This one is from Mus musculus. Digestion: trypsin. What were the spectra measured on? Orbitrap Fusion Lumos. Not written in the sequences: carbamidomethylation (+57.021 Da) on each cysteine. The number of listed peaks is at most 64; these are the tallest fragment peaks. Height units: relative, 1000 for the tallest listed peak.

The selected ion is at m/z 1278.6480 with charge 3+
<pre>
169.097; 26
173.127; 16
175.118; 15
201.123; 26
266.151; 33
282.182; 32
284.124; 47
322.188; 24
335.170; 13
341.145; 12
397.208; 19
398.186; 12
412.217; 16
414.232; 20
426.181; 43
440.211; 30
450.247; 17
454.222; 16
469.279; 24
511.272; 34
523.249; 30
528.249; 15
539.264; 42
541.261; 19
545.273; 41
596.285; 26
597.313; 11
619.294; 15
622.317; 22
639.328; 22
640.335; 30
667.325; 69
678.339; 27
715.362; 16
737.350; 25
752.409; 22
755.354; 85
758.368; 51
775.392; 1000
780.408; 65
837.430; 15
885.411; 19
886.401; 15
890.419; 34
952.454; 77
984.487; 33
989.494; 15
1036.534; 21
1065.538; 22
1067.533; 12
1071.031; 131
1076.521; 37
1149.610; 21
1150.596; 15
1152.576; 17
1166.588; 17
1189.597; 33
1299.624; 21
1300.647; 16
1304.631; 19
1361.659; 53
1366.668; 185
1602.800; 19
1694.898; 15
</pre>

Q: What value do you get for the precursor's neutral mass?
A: Mass (neutral) 3832.922 Da, computed as (m/z − 1.00728) × 3.

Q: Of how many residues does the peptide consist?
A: Its length is 37 residues.

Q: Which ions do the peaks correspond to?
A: 175.118 y1, 322.188 y2, 450.247 y3, 678.339 y5, 775.392 y6, 890.419 y7, 989.494 y8, 1076.521 y9, 1189.597 y10, 1304.631 y11, 1361.659 y12, 1602.800 y15, 1071.031 y20^2, 201.123 b2, 414.232 b4, 545.273 b5, 885.411 b9, 984.487 b10, 1299.624 b13, 758.368 y6-NH3, 282.182 b3-H2O, 397.208 b4-NH3, 528.249 b5-NH3, 1166.588 b12-H2O, 173.127 a2, 169.097 int. PA, 266.151 int. PPA, 284.124 int. PAD, 341.145 int. PADG, 426.181 int. PPAC, 440.211 int. PADGV, 539.264 int. PPACL, 541.261 int. PADGVT, 596.285 int. PPACLG

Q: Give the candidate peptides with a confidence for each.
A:
  SLVNMPADGVTVDPALLPPACLGALGDLSVDPPMQFR: 99%

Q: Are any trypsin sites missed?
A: Missed cleavages: none.

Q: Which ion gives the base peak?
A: The signal at m/z 775.392 corresponds to y6, namely the last 6 residues (PPMQFR), charge 1+.

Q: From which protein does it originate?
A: Lipopolysaccharide-responsive and beige-like anchor protein (Lrba, Q9ESE1), residues 1687 to 1723.